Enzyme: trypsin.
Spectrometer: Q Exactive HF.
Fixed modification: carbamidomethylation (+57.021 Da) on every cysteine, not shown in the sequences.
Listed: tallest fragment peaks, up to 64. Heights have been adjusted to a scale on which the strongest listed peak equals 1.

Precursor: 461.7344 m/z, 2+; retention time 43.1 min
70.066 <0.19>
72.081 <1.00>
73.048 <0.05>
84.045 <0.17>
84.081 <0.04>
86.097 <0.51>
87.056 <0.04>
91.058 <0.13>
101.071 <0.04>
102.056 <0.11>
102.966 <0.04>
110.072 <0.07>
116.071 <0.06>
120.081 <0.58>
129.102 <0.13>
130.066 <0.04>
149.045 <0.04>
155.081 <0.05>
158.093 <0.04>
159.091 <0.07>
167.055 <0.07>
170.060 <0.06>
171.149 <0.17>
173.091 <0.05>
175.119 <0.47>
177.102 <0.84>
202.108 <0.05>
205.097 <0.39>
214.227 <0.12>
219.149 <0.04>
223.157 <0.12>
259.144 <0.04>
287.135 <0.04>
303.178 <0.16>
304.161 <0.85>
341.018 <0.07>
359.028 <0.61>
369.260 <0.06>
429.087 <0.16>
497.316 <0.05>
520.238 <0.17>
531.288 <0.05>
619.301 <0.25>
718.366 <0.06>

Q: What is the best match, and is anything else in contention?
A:
1) GFVVTDER	99%

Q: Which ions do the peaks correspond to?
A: {"175.12": "y1", "520.24": "y4", "718.37": "y6", "205.10": "b2", "304.16": "b3", "619.30": "b6", "158.09": "y1-NH3", "287.14": "y2-NH3", "177.10": "a2", "72.08": "immonium V", "84.05": "immonium E-H2O", "102.06": "immonium E", "120.08": "immonium F"}